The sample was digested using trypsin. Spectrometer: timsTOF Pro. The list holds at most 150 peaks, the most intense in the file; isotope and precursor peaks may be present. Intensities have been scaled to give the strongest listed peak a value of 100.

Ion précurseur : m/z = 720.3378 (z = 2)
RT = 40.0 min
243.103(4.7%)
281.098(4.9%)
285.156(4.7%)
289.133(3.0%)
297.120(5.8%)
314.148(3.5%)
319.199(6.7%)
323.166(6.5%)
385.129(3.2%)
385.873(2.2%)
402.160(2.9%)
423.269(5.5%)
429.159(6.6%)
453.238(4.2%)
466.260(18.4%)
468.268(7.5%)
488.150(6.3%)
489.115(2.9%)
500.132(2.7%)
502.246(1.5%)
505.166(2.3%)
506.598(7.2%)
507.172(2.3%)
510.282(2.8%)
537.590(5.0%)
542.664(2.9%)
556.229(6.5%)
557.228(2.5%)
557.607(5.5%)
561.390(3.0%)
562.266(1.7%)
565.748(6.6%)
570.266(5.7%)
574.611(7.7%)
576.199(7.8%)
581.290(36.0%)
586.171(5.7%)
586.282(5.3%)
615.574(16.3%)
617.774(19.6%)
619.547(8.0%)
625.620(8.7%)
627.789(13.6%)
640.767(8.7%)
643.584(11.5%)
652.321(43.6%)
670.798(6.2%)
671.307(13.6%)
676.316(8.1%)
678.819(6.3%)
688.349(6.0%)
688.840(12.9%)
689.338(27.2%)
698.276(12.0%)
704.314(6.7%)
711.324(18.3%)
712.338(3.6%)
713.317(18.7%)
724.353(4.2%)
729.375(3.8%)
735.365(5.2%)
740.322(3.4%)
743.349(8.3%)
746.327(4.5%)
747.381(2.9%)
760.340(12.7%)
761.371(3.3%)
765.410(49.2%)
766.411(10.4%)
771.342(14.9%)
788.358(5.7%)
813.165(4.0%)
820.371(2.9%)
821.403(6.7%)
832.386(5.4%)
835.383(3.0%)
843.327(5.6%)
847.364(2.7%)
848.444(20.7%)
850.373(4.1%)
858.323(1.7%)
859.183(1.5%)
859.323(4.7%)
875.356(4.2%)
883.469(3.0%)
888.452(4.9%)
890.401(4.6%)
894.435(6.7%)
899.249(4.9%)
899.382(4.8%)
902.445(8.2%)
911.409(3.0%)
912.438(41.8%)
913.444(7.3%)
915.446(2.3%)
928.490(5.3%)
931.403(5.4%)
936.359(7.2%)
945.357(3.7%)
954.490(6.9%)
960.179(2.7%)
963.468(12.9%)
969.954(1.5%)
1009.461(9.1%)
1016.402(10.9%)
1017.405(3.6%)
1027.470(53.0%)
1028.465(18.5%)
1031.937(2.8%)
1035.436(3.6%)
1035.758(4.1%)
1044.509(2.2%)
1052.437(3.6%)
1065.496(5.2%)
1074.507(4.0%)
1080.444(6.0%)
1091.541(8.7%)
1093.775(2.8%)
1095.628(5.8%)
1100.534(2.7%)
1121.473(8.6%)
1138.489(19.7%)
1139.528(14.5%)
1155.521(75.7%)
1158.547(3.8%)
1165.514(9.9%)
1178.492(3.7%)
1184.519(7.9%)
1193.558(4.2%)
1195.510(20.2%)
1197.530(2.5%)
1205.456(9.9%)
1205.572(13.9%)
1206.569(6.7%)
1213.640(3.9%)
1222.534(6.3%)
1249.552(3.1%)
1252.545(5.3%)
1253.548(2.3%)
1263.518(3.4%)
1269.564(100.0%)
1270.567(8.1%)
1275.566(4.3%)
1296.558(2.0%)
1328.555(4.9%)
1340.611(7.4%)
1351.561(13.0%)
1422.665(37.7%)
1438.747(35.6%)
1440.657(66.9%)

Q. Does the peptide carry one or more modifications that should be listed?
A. Reportable modification: yes; oxidation on M6.

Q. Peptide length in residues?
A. Peptide length = 13 residues.

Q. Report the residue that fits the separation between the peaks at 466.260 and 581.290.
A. Here the gap is 115.030, a match for aspartate (D) with its residue mass of 115.027.

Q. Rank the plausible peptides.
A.
1. VANQDM[Oxidation]LADFTAK - confident

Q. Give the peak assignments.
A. b3 (285.156); y3 (319.199); y4 (466.260); int(NQDM[Oxidation]) (505.166); y5 (581.290); y6 (652.321); y12++ (670.798); precursor-H2O++ (711.324); b7-CH4SO (724.353); y7 (765.410); y7 iso1 (766.411); b7-NH3 (771.342); b7 (788.358); y8-CH4SO (848.444); y8-H2O (894.435); y8 (912.438); y8 iso1 (913.444); y9-CH4SO (963.468); y9-H2O (1009.461); y9 (1027.470); y9 iso1 (1028.465); b10 (1121.473); y10-NH3 (1138.489); y10 (1155.521); y11-CH4SO (1205.572); y11-CH4SO iso1 (1206.569); b11 (1222.534); y11-NH3 (1252.545); y11-NH3 iso1 (1253.548); y11 (1269.564); y11 iso1 (1270.567); b12-H2O (1275.566); y12 (1340.611)

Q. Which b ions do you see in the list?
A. b3, b7, b10 and b11.

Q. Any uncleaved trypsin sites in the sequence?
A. The peptide contains none.

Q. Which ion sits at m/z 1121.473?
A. m/z 1121.473 is identified as b10, representing the first 10 residues (VANQDMLADF), charge 1+.